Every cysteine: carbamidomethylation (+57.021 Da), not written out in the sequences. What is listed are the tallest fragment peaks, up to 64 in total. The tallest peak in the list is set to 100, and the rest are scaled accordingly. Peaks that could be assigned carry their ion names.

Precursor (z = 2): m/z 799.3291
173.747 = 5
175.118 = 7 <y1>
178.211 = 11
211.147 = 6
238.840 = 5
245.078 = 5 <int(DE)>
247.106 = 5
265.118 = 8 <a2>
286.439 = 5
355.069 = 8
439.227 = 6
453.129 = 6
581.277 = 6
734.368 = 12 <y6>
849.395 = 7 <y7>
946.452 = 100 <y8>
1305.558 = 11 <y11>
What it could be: {"EYDDEPDETLSER": "probable, 90%"}
Mods: none | Chemical formula: C65H96N16O31 | Calculated mass: 1596.6427 Da | Precursor mass error: +0.6 ppm | Share of listed intensity explained: 71% | Bonds covered: 5 of 12 | Observed mass: 1596.644 Da | Order not fixed by the main ion series: E1-Y2, D3-E5, E8-E12

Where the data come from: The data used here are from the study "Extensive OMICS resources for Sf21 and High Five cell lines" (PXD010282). Organisms in this study: Spodoptera frugiperda and Trichoplusia ni. Sample details: strain: High Five; material: cells; extract: tryptic peptides, high pH reversed-phase prefractionated; method: MaxQuant Andromeda peak list, HCD FTMS. The proteins had been digested by trypsin. The peak lists were processed by MaxQuant, which moves fragments of known charge to their 1+ m/z.